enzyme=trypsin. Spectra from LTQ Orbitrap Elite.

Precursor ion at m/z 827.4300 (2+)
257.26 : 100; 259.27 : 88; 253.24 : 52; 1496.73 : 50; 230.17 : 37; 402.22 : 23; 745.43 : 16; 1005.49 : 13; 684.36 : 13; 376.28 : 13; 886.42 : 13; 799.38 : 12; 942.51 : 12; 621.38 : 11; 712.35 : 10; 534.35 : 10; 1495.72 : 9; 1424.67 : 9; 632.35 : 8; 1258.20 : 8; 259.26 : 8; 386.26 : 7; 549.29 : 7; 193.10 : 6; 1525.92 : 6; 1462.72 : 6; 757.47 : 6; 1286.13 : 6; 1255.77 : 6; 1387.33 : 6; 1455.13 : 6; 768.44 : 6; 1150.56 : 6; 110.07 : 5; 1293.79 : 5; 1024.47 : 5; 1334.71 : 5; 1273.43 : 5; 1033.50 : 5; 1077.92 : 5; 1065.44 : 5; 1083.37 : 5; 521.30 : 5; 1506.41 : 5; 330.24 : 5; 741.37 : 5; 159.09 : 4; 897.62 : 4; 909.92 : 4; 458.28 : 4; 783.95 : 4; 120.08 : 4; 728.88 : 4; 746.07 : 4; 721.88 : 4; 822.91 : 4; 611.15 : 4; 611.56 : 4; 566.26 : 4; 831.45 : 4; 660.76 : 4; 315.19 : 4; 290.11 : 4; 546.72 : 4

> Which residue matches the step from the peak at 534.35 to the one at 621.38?
The gap equals 87.03 and corresponds to serine (S), which has a residue mass of 87.03.

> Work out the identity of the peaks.
mz,ion
120.08,F immonium
230.17,whole tag
376.28,y1
402.22,b2
521.30,a3
534.35,y3
549.29,b3
621.38,y4
684.36,a4
712.35,b4
768.44,y5
799.38,b5
886.42,b6
942.51,y7
1005.49,a7
1033.50,b7

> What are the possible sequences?
[TMT6plex]-GDFYSSFSGTK[TMT6plex]
Est. probability: 99%

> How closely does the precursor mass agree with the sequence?
Calculated m/z 827.4299 implies an error of +0.2 ppm.